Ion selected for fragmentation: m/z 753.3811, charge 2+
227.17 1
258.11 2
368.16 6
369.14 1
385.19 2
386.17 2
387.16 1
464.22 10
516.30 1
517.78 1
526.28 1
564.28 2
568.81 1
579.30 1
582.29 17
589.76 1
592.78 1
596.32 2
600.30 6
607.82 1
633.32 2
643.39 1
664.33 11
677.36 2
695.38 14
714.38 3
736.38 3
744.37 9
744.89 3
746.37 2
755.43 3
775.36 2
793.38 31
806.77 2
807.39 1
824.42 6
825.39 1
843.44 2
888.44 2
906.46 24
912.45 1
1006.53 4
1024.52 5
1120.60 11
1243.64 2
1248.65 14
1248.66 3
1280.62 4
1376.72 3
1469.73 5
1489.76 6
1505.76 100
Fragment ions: 464.22 -> y4 | 664.33 -> y6 +SI | 793.38 -> y7 +E | 906.46 -> y8 +L | 1120.60 -> y9 +K[hydroxyisobutyryl] | 1248.65 -> y10 +Q | 1376.72 -> y11 +Q | 258.11 -> b2 +EQ | 386.17 -> b3 +Q | 600.30 -> b4 +K[hydroxyisobutyryl] | 775.36 -> y7-H2O | 888.44 -> y8-H2O | 368.16 -> b3-H2O | 369.14 -> b3-NH3 | 582.29 -> b4-H2O | 695.38 -> b5-H2O | 824.42 -> b6-H2O | 825.39 -> b6-NH3 | 1024.52 -> b8-H2O | 1505.76 -> precursor
First choice: EQQK[hydroxyisobutyryl]LESIADMK (90%)
Modified residues: hydroxyisobutyrylation on K4
Molecular formula: C63H108N16O24S
Error: +2.2 ppm
Share of listed intensity explained: 78%
Backbone bonds with an ion: 7 of 11
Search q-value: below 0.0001
Organism: Mus musculus
Neutral mass: 1504.748 Da

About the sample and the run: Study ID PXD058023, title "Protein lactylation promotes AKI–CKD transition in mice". The biological material was derived from Mus musculus. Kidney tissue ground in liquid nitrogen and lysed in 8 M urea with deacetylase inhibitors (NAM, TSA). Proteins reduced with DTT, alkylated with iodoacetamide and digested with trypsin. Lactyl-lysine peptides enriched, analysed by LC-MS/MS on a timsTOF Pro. Recorded for this sample: material: kidney. The sample was digested using trypsin. The instrument was timsTOF Pro. Where isotope peaks gave a fragment's charge, it was converted to its singly charged m/z.